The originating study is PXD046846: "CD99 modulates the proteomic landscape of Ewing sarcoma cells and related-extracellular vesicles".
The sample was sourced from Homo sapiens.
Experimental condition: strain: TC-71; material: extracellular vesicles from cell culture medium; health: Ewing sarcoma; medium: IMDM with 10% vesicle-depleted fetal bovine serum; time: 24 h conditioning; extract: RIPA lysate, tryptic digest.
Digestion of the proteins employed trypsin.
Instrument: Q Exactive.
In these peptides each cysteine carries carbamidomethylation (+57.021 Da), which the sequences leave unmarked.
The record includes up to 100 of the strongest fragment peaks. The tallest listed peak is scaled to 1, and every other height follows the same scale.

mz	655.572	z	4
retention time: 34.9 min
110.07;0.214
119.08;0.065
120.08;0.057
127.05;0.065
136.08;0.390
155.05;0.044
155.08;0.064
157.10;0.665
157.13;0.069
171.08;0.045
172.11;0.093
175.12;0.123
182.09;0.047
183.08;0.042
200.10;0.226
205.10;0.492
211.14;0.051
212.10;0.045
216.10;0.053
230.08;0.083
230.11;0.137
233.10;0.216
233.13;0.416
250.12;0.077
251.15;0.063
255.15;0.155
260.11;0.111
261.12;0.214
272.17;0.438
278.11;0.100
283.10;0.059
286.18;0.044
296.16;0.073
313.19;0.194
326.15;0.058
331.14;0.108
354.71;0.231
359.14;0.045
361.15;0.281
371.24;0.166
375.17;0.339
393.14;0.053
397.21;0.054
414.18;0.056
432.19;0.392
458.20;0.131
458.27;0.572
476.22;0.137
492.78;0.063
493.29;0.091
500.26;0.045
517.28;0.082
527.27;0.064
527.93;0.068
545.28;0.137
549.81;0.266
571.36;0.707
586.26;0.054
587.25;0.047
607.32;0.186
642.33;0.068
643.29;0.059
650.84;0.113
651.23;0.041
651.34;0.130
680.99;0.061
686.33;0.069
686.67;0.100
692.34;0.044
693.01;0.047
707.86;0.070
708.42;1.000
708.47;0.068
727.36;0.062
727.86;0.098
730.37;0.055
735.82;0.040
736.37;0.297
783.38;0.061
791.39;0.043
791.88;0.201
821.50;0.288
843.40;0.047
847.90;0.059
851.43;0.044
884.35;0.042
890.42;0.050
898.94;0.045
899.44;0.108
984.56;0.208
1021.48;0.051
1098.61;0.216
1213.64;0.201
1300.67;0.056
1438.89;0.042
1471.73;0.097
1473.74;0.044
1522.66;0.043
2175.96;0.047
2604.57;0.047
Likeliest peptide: TMQALPYNTQGNSN[+0.9840]NYLHLSVPR
Estimated probability: 99%
Alternative assignments: -
Mods: deamidation on N14
Formula: C113H175N33O37S
Monoisotopic mass: 2618.2547 Da
Cleavages seen: 18 of 22
Source protein: Complement C3 (C3, Q2UVX4)
Protein's organism: Bos taurus
Peaks accounted for: immonium H at 110.07 | immonium Y at 136.08 | internal QA-CO at 172.11 | y1 at 175.12 | internal QA at 200.10 | a2 at 205.10 | internal LP at 211.14 | internal TQ-H2O at 212.10 | internal NT at 216.10 | internal N[+0.9840]N at 230.08 | internal TQ at 230.11 | b2 at 233.10 | internal PY-CO at 233.13 | internal YN-CO at 250.12 | internal LH at 251.15 | y2-NH3 at 255.15 | internal MQ at 260.11 | internal PY at 261.12 | y2 at 272.17 | internal YN at 278.11 | internal QAL at 313.19 | internal MQA at 331.14 | y6^2 at 354.71 | b3 at 361.15 | y3 at 371.24 | internal PYN at 375.17 | internal N[+0.9840]NY at 393.14 | b4-H2O at 414.18 | b4 at 432.19 | y4 at 458.27 | internal PYNT at 476.22 | y8^2 at 492.78 | a5 at 517.28 | b5-H2O at 527.27 | b5 at 545.28 | y9^2 at 549.81 | y5 at 571.36 | y10^2 at 607.32 | b6 at 642.33 | y11^2 at 650.84 | y11^2 iso1 at 651.34 | y18^3 at 692.34 | y12^2 at 707.86 | y6 at 708.42 | y13-H2O^2 at 727.36 | y13-NH3^2 at 727.86 | y13^2 at 736.37 | y14-H2O^2 at 791.39 | y14-NH3^2 at 791.88 | y7 at 821.50 | y16-H2O^2 at 898.94 | y8 at 984.56 | y9 at 1098.61 | y10 at 1213.64 | y11 at 1300.67 | y13 at 1471.73